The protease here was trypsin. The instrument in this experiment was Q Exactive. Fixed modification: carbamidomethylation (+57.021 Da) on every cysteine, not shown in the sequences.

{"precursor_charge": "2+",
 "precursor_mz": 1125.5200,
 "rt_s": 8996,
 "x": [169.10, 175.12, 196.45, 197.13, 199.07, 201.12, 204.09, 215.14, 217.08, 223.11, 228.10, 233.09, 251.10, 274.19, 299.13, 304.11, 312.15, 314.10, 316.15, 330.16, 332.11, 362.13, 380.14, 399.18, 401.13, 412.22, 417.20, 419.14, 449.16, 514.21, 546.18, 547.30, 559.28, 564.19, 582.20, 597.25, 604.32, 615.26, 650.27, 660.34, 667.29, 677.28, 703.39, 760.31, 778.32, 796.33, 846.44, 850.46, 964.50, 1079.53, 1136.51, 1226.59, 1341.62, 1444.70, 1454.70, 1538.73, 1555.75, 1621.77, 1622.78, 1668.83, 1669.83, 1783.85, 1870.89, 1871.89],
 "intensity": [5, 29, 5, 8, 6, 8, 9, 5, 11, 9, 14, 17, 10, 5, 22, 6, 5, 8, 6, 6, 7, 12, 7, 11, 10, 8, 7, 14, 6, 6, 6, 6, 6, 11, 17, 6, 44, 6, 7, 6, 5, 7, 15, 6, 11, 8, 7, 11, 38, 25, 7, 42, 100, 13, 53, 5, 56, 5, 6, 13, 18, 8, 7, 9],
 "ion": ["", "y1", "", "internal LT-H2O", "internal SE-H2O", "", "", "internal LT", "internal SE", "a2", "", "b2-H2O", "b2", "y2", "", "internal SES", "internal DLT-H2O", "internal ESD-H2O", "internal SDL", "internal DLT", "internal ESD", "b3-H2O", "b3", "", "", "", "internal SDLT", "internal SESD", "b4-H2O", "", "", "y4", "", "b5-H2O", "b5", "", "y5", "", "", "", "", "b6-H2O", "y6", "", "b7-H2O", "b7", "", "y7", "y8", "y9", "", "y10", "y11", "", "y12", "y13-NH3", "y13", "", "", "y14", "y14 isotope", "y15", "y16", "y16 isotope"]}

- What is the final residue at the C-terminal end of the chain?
  Arginine, written R.

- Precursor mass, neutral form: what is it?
  2249.025 Da. Working: subtract the proton mass 1.00728 from the m/z, then multiply by 2.

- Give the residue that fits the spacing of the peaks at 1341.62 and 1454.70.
  The spacing of 113.08 matches leucine or isoleucine (L/I), whose residue mass is 113.08.

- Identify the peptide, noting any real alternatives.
  YSESDLTIDFDNFVGCLVR
Match confidence: 99%

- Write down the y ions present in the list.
  y1, y2, y4, y5, y6, y7, y8, y9, y10, y11, y12, y13, y14, y15 and y16.

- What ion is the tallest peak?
  m/z 1341.62 represents y11, namely the last 11 residues (DFDNFVGCLVR), charge 1+.